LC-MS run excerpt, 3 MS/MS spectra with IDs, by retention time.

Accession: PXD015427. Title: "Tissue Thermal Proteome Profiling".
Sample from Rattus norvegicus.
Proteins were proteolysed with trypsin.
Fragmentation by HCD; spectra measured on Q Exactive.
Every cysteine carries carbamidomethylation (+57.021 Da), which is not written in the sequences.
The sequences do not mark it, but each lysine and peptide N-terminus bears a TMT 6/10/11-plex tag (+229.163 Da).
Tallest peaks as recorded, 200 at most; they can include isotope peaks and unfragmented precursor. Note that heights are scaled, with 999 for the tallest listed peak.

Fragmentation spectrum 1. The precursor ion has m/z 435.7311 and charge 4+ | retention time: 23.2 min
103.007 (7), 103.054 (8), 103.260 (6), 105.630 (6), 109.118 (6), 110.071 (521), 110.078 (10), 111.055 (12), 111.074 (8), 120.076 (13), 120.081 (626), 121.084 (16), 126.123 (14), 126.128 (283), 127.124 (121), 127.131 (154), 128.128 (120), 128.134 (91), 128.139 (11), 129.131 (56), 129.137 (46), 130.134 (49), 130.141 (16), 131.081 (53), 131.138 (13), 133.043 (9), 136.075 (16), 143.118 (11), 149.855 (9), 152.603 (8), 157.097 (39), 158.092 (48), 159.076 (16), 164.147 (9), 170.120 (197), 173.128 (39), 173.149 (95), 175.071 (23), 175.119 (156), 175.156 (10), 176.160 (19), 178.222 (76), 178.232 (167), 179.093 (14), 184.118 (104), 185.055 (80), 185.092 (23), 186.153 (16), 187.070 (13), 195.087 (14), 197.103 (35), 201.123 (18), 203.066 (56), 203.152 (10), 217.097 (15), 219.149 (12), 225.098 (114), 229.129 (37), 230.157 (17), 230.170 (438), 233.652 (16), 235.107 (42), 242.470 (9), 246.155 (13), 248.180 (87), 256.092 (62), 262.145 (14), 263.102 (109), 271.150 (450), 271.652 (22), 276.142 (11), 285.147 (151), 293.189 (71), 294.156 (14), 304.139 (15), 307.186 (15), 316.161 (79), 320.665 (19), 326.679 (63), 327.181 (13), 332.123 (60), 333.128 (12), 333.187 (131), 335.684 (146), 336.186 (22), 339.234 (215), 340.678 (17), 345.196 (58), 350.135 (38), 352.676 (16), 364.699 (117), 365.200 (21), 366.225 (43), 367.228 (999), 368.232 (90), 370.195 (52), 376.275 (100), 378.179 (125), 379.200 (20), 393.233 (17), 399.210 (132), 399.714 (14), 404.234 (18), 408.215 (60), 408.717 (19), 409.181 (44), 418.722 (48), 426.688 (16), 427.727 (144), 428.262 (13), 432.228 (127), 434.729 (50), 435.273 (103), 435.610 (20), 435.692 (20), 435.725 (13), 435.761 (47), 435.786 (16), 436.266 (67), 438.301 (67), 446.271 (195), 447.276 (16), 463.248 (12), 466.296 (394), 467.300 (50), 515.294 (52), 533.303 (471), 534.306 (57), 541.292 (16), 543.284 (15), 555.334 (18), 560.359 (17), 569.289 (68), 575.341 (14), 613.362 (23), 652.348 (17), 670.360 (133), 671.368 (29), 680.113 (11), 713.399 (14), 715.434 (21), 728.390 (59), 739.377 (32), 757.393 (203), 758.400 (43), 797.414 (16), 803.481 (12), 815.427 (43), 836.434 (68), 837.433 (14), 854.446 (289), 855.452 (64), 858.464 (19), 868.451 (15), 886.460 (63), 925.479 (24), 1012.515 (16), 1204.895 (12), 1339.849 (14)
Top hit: HVFDSAPSHSISAR (very strong)
Bonds covered: 13 of 13
Assigned peaks: H immonium at 110.071, H immonium iso1 at 111.074, F immonium at 120.081, F immonium iso1 at 121.084, reporter ion at 126.123, reporter ion at 126.128, reporter ion at 127.124, reporter ion at 127.131, reporter ion at 128.128, reporter ion at 128.134, reporter ion at 128.139, reporter ion at 129.131, reporter ion at 129.137, reporter ion at 130.134, reporter ion at 130.141, internal-SA-CO at 131.081, reporter ion at 131.138, internal-PS-CO at 157.097, y1-NH3+ at 158.092, internal-SA at 159.076, internal-SI-CO at 173.128, internal-DS-CO at 175.071, y1+ at 175.119, b1++ at 184.118, internal-DS-H2O at 185.055, internal-PS at 185.092, internal-SH-CO at 197.103, internal-SI at 201.123, internal-DS at 203.066, internal-SH at 225.098, y2-NH3+ at 229.129, intact tag at 230.170, b2++ at 233.652, internal-FD-CO at 235.107, y2+ at 246.155, internal-FD at 263.102, b3++ at 307.186, y3-NH3+ at 316.161, y6-H2O++ at 326.679, y6-H2O++ iso1 at 327.181, internal-FDS-H2O at 332.123, internal-FDS-H2O iso1 at 333.128, y3+ at 333.187, y6++ at 335.684, y6++ iso1 at 336.186, a1+ at 339.234, internal-FDS at 350.135, b4++ at 364.699, b4++ iso1 at 365.200, b1+ at 367.228, b1+ iso1 at 368.232, y7-H2O++ at 370.195, y7++ at 379.200, b5-H2O++ at 399.210, b5-H2O++ iso1 at 399.714, b5++ at 408.215, b5++ iso1 at 408.717, internal-PSHS at 409.181, y8-H2O++ at 418.722, y8++ at 427.727, y4-H2O+ at 428.262, a2+ at 438.301, y4+ at 446.271, y4+ iso1 at 447.276, y9++ at 463.248, b2+ at 466.296, b2+ iso1 at 467.300, y5-H2O+ at 515.294, y5+ at 533.303, y5+ iso1 at 534.306, b3+ at 613.362, y6-H2O+ at 652.348, y6+ at 670.360, y6+ iso1 at 671.368, b4+ at 728.390, y7-H2O+ at 739.377, y7+ at 757.393, y7+ iso1 at 758.400, b5-H2O+ at 797.414, b5+ at 815.427, y8-H2O+ at 836.434, y8-H2O+ iso1 at 837.433, y8+ at 854.446, y8+ iso1 at 855.452, a6+ at 858.464, b6-H2O+ at 868.451, b6+ at 886.460, y9+ at 925.479, y10+ at 1012.515

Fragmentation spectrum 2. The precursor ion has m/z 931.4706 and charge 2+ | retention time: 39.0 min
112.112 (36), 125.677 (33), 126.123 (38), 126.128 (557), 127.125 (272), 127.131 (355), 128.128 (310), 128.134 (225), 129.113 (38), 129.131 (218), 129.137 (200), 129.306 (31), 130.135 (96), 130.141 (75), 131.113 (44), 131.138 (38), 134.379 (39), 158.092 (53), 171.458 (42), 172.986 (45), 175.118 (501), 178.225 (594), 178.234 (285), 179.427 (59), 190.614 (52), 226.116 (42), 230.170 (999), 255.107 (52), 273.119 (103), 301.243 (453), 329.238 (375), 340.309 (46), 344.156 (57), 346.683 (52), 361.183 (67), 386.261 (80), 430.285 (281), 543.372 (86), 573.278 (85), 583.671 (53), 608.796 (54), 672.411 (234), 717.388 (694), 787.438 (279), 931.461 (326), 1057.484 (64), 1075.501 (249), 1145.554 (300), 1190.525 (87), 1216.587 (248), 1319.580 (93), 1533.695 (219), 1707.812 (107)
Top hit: VTLEDENDALATADR (very strong)
Bonds covered: 9 of 14
Assigned peaks: reporter ion at 126.123, reporter ion at 126.128, reporter ion at 127.125, reporter ion at 127.131, reporter ion at 128.128, reporter ion at 128.134, R immonium at 129.113, reporter ion at 129.131, reporter ion at 129.137, reporter ion at 130.135, reporter ion at 130.141, reporter ion at 131.138, y1-NH3+ at 158.092, y1+ at 175.118, intact tag at 230.170, y2-NH3+ at 273.119, a1+ at 301.243, b1+ at 329.238, y3-NH3+ at 344.156, y3+ at 361.183, b2+ at 430.285, b3+ at 543.372, b4+ at 672.411, y7+ at 717.388, b5+ at 787.438, y10-H2O+ at 1057.484, y10+ at 1075.501, b8+ at 1145.554, y11+ at 1190.525, b9+ at 1216.587, y12+ at 1319.580, y14+ at 1533.695

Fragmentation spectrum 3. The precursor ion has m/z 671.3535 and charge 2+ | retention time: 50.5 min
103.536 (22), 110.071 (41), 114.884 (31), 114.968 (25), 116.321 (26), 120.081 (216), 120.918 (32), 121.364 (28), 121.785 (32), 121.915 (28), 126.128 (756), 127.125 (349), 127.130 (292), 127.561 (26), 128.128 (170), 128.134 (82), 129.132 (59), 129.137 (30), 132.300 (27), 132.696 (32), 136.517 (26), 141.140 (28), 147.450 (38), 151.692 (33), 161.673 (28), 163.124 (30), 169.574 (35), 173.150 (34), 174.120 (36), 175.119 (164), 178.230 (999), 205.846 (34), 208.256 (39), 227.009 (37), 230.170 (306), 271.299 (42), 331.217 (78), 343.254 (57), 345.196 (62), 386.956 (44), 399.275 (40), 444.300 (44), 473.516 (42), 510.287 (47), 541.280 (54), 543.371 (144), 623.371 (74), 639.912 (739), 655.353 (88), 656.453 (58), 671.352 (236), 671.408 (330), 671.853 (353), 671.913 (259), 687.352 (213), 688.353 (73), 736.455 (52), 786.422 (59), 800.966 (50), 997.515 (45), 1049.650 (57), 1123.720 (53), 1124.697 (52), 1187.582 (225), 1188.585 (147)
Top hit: DVQDVFSFR (strong)
Bonds covered: 4 of 8
Assigned peaks: F immonium at 120.081, reporter ion at 126.128, reporter ion at 127.125, reporter ion at 127.130, reporter ion at 128.128, reporter ion at 128.134, reporter ion at 129.132, reporter ion at 129.137, y1+ at 175.119, intact tag at 230.170, b1+ at 345.196, y5+ at 655.353, prec++ at 671.352, prec++ iso1 at 671.853, b4+ at 687.352, b4+ iso1 at 688.353, b5+ at 786.422, y8+ at 997.515